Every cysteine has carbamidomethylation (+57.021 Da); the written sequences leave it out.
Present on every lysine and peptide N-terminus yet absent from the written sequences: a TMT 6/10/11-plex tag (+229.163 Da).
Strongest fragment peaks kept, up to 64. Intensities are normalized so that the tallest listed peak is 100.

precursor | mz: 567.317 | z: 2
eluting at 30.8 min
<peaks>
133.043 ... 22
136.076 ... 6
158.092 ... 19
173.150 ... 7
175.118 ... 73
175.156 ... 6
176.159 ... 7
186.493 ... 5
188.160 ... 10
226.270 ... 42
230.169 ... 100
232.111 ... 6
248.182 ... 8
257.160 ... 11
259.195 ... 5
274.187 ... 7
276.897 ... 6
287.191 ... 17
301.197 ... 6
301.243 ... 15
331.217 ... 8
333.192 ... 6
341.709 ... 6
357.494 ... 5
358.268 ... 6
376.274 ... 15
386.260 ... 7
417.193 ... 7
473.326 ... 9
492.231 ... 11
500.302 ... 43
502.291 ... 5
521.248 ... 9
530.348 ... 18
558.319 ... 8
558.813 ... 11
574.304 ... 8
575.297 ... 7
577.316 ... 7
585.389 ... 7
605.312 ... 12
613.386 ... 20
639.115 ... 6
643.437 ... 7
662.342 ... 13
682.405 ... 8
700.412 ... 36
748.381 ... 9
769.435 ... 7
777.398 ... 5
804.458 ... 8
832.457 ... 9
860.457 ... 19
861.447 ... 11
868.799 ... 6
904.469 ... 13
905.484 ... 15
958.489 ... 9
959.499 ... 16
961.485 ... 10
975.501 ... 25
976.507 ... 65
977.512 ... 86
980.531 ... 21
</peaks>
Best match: GVNLSCVR
Posterior probability: 0.99
Bond coverage: 7 of 7; Source protein: Disco-interacting protein 2 homolog A (DIP2A, Q14689); Residues: 1269-1276; Protein's organism: Homo sapiens; Neutral mass: 1132.619 Da; Order not fixed by the main ion series: none
Fragment assignments:
cleaved tag	230.169
y1	175.118
b3	500.302
b5	700.412
imm C(cam)	133.043
b4	613.386
y1-NH3	158.092
b6	860.457
b1	287.191
y2-NH3	257.160
y6	748.381
a6	832.457
y4	521.248
b5-H2O	682.405
precursor-H2O^2+	558.319
b2	386.260
y3-NH3	417.193
y2	274.187
a4	585.389
a2	358.268
a1	259.195

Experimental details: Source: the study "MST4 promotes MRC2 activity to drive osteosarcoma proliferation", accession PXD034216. The material is from Homo sapiens. Sample conditions: strain: SaOS-2; material: osteosarcoma cells; tmt mix: MST4 overexpression and empty vector control, three replicates each. Protease used: trypsin. Fragment spectra were generated by HCD and measured on Orbitrap Fusion.